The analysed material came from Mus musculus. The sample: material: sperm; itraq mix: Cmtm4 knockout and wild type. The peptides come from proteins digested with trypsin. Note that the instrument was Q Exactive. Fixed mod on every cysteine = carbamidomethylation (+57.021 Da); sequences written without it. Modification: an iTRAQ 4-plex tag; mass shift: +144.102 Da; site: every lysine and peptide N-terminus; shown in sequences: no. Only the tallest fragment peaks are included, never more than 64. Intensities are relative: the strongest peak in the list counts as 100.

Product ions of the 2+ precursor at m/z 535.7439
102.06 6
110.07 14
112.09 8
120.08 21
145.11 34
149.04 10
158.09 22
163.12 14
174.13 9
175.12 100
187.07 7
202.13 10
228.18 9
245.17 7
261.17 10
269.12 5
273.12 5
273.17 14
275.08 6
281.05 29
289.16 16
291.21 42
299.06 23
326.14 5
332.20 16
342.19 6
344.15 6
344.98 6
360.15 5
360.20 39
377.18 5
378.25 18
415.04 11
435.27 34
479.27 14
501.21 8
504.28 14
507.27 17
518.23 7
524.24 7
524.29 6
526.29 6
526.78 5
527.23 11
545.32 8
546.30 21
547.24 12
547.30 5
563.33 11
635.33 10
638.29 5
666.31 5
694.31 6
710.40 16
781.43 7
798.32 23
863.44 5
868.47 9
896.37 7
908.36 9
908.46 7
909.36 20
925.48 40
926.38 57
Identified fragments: 175.12 [y1], 377.18 [y3], 524.24 [y4], 638.29 [y5], 798.32 [y6], 273.17 [b1], 547.24 [b3], 694.31 [b4], 896.37 [b6], 158.09 [y1-NH3], 273.12 [y2-NH3], 360.15 [y3-NH3], 245.17 [a1], 666.31 [a4], 527.23 [parent-NH3²⁺], 112.09 [imm. R-NH3], 120.08 [imm. F], 145.11 [intact tag]
Best match: QCNFSDR, 0.99
Chemical formula: C40[13C]3H67N14[15N]O15S
Calculated mass: 1069.4733 Da
Precursor mass error: -0.0 ppm
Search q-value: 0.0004
Protein match: Dynein axonemal intermediate chain 2 (Dnai2, A2AC93)
Protein positions: 17-23
Taxon: Mus musculus
Order taken from the database: S5-D6